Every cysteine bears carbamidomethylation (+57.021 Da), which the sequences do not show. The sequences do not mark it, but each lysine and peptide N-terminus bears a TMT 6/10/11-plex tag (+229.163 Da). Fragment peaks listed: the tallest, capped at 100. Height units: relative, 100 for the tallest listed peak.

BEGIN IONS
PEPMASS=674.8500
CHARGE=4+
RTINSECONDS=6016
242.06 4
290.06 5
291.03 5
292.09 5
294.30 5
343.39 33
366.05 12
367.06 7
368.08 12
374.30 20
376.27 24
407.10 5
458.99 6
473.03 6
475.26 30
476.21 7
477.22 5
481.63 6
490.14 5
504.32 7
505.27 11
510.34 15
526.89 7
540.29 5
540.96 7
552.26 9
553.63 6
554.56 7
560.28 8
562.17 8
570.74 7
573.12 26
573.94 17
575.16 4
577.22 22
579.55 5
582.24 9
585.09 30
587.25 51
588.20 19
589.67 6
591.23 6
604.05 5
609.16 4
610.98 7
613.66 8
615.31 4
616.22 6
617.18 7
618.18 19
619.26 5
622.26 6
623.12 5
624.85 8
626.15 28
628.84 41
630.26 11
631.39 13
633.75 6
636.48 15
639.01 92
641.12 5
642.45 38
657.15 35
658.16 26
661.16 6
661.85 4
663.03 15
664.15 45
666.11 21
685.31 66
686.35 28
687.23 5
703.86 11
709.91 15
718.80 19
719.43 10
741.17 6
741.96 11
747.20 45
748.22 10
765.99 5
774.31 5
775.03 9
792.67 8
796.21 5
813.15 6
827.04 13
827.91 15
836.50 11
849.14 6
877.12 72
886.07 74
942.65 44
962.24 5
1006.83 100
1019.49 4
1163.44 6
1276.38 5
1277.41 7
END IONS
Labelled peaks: y1 at 376.27; y2 at 475.26; y4 at 685.31; y4(2+) at 343.39; b3 at 505.27; b14(2+) at 836.50; b15(2+) at 886.07; b16(2+) at 942.65; b17(2+) at 1006.83; y2 M+1 at 476.21; y4 M+1 at 686.35
Top candidate: STSSAM(ox)GGS(ph)HQDLSVIQPIVK - tentative, 55%; else STSSAM(ox)GGSHQDLS(ph)VIQPIVK - speculative, 30%; else STSS(ph)AM(ox)GGSHQDLSVIQPIVK - speculative, 10%
These differ only in where the modification sits.
Protein match: Rab-3A-interacting protein (Rab3ip, Q68EF0) | Location: 240-260 | Taxon: Mus musculus | Observed mass: 2695.371 Da

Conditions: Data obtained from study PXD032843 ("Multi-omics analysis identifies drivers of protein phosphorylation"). The specimen is from Mus musculus. The sample: strain: Collaborative Cross strains (mixed in multiplex); material: liver; treatment: fasted 6 hours; extract: Fe-NTA phosphopeptide enrichment; multiplexed samples: male and female mice of 58 Collaborative Cross strains plus pooled reference. Digestion: trypsin. Fragment ions were generated by CID. Fragment m/z values are accurate only to about 0.5.